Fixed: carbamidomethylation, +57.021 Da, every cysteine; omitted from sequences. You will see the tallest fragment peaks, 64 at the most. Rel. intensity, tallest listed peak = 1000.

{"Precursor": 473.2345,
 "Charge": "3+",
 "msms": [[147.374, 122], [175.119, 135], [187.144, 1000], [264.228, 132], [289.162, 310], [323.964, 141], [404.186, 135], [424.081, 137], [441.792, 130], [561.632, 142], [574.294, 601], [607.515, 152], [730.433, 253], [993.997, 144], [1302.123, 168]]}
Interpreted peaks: 175.12 y1 | 289.16 y2 | 404.19 y3 | 574.29 y5
Proposed sequence: IWNMDLAGIDNR, probable
Modified residues: none; Theoretical neutral mass: 1416.6820 Da; Intensity explained: 32%; Cleavages seen: 4 of 11; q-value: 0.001; Protein match: Transcription initiation factor TFIID subunit 5 (CELE_K09E9.3, A0A5E4LZ74); Residues: 272-283; Protein's organism: Caenorhabditis elegans; Precursor neutral mass: 1416.682 Da; Stretches of unproven order: I1-A7, G8-I9

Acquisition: The sample analysed here came from Caenorhabditis elegans. Sample conditions: material: whole worm lysate, RNA bait pulldown; time: gravid adult; medium: NGM plates with E. coli HB101. Protease for the digest: trypsin. The spectra were recorded on Q Exactive. Multiply charged fragments may be listed at their singly charged m/z, since the data were charge-deconvoluted.